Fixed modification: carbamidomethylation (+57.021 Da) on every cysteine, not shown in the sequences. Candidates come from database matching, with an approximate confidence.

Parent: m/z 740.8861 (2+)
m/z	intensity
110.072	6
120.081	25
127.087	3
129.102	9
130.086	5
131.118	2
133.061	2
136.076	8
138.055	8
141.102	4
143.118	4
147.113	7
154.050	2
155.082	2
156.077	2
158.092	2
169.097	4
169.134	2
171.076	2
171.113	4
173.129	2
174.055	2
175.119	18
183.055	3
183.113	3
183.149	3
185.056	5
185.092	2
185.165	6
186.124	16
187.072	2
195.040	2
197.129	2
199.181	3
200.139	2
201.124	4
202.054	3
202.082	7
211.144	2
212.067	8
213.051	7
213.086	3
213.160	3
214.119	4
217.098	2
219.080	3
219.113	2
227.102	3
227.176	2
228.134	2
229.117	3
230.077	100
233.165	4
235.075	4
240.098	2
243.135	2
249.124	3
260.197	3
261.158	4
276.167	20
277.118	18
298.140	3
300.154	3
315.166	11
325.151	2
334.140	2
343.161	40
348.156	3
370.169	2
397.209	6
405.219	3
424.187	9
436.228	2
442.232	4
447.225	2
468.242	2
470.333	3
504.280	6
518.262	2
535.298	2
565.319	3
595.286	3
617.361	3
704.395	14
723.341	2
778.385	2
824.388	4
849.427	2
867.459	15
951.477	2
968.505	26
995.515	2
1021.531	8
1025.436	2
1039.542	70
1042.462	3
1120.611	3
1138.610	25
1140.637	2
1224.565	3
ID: DNLVATYSIVETR (99%)
Modifications: none | Elemental formula: C64H105N17O23 | Calculated mass: 1479.7569 Da | Matched intensity: 62% | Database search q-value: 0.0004 | Measured neutral mass: 1479.758 Da | Order taken from the database: D1-N2, V10-E11
Peaks accounted for: 136.076 immonium Y; 143.118 int(VA-CO); 158.092 y1-NH3; 171.113 int(VA); 173.129 int(SI-CO); 175.119 y1; 183.113 int(SI-H2O); 185.165 int(LV-CO); 200.139 int(NL-CO); 201.124 int(SI); 202.082 a2; 212.067 b2-H2O; 213.051 b2-NH3; 213.160 int(LV); 228.134 int(NL); 229.117 int(VE); 230.077 b2; 276.167 y2; 315.166 a3; 325.151 b3-H2O; 343.161 b3; 442.232 b4; 504.280 y4; 617.361 y5; 704.395 y6; 867.459 y7; 951.477 y8-NH3; 968.505 y8; 1021.531 y9-H2O; 1039.542 y9; 1138.610 y10

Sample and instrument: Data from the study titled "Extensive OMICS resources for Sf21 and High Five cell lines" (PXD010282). The study covers Spodoptera frugiperda and Trichoplusia ni. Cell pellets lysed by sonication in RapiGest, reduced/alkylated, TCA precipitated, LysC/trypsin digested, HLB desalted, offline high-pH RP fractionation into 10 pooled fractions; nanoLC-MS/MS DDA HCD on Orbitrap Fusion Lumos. Experimental condition: strain: Sf21; material: cells; extract: tryptic peptides, high pH reversed-phase prefractionated; method: MaxQuant Andromeda peak list, HCD FTMS. The digest was prepared with trypsin. Peaks come from MaxQuant's processed lists, in which most multiply charged fragments are given as 1+.